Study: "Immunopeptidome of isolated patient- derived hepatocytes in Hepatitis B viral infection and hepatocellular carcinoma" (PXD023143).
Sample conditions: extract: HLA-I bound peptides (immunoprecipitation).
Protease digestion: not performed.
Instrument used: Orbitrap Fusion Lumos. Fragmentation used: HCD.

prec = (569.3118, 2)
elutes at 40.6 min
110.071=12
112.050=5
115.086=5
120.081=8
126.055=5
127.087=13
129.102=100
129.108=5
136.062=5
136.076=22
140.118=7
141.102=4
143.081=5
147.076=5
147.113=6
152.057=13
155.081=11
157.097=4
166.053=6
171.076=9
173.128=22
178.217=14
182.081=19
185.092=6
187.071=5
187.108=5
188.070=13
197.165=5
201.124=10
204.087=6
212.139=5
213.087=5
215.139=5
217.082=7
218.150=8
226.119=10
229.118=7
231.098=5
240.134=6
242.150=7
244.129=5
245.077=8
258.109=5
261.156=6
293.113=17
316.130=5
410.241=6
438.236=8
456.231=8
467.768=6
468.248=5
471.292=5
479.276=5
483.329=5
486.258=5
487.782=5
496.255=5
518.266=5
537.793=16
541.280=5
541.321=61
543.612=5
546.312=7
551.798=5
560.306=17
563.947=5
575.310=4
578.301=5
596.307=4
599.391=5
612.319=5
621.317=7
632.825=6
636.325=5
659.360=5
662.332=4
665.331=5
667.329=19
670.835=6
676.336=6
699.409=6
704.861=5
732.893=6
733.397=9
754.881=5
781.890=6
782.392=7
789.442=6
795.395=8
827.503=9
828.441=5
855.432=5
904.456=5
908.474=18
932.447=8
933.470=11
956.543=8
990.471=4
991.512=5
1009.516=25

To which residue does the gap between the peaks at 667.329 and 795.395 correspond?
The separation is 128.066, consistent with glutamine (Q) at residue mass 128.059.

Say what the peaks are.
* 182.081 = y1
* 667.329 = y5
* 795.395 = y6
* 908.474 = y7
* 1009.516 = y8
* 471.292 = b4
* 599.391 = b5
* 827.503 = b7
* 956.543 = b8
* 293.113 = y2-H2O
* 991.512 = y8-H2O
* 496.255 = y8-H2O^2
* 212.139 = b2-H2O
* 560.306 = p-H2O^2
* 483.329 = int LQKL
* 486.258 = int KLDE
* 136.076 = Y immonium

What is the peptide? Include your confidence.
1. KTLQKLDEY (prob. 99%)